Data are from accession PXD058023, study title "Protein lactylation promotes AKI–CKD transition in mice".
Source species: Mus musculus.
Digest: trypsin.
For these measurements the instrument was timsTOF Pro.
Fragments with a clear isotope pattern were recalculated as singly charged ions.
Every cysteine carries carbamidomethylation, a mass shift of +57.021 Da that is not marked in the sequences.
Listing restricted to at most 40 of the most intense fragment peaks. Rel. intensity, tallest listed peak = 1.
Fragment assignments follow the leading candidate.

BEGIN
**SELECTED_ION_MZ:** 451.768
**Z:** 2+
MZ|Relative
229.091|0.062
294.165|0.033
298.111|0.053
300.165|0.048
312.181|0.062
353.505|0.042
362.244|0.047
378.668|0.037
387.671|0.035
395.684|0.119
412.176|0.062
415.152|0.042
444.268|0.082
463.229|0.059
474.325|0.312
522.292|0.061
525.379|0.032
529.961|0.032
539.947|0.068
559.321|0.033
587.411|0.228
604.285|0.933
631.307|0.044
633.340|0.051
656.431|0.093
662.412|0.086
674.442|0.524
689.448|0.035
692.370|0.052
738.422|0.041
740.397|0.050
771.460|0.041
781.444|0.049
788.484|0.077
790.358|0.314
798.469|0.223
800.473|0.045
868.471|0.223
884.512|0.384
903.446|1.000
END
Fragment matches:
y3 474.325
y4 587.411
y5 674.442
y6 788.484
b2 229.091
y5-H2O 656.431
y6-NH3 771.460
b3-H2O 298.111
b4-NH3 412.176
Likeliest peptide: NNSIIK[hydroxyisobutyryl]K
P(correct): 75%
Runners-up: NNSIIKK[hydroxyisobutyryl] [10%]
The doubt is over which residue is modified.
Neutral mass: 901.521 Da